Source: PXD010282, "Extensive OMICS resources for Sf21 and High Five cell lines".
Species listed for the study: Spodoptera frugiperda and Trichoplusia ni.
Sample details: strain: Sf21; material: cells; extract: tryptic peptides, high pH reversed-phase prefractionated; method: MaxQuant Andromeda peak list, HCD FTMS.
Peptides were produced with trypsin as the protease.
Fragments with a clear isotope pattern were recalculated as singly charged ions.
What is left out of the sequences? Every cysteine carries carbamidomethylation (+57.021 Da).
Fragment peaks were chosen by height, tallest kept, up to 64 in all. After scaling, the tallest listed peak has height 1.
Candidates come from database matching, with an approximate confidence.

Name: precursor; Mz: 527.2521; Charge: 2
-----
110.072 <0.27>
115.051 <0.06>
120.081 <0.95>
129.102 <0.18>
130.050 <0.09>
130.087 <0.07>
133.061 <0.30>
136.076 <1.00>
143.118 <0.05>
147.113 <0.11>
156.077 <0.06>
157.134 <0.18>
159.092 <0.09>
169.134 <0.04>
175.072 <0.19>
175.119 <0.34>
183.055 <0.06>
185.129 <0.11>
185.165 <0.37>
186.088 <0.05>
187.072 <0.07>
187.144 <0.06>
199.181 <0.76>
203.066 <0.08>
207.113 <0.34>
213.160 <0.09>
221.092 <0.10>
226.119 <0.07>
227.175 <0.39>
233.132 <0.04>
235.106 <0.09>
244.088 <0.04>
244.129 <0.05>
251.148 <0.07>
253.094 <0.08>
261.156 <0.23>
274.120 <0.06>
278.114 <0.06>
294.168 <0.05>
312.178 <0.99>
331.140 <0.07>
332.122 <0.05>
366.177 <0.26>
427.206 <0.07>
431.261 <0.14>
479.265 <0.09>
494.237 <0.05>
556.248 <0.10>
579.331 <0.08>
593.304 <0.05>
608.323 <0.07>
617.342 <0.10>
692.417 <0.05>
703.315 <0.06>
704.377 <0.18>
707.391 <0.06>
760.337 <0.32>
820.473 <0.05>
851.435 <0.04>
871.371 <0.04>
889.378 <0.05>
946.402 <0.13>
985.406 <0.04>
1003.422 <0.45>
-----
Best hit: DSFSWGINK (high, 95%)
Modified residues: none
Theoretical neutral mass: 1052.4927 Da
Share of listed intensity explained: 24%
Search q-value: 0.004
Taxon: Spodoptera frugiperda
Observed mass: 1052.490 Da
Peak annotations:
Imm-F: 120.08
y1-18: 129.10
y1-17: 130.09
y1: 147.11
Imm-W: 159.09
a2: 175.07
b2: 203.07
y2-17: 244.13
y2: 261.16
internal-SWG: 331.14
b3-18: 332.12
y4: 431.26
y5: 617.34
y6: 704.38
y7: 851.44
b8-18: 889.38